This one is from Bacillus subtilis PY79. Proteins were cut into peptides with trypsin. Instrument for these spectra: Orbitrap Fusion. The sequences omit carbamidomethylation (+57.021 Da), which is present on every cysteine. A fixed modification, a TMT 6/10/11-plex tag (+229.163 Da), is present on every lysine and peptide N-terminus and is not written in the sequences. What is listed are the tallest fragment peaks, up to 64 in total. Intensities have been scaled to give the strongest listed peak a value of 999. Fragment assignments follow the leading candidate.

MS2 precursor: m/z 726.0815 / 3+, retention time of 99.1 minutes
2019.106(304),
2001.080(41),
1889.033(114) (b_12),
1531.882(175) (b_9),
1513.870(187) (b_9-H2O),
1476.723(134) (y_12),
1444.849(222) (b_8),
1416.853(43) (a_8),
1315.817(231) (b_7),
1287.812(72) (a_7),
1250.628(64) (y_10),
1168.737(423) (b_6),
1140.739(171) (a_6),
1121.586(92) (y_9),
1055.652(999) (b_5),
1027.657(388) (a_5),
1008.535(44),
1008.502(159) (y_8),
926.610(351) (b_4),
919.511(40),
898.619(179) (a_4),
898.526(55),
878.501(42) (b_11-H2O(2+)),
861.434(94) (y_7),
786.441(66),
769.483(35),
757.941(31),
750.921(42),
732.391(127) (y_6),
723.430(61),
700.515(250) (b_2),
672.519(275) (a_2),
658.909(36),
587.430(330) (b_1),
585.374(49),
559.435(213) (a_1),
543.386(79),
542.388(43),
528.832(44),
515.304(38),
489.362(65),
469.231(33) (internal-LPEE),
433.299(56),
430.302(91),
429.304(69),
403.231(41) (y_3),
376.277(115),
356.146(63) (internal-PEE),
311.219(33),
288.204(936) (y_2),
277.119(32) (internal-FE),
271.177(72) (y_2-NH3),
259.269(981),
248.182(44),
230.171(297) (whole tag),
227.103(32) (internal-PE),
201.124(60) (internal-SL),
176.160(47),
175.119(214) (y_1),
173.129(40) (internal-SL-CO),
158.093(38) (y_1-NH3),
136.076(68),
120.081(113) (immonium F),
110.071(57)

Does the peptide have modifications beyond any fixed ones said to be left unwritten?
No, none.

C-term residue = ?
That is arginine (R).

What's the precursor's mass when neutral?
2175.223 Da; that is (m/z − 1.00728) times 3.

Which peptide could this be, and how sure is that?
#1 KLPEEIFESLEDIR (confident, 99%)

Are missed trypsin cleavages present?
1, after K1.

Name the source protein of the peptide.
Uncharacterized protein YdbA (ydbA, P96596), residues 83 to 96.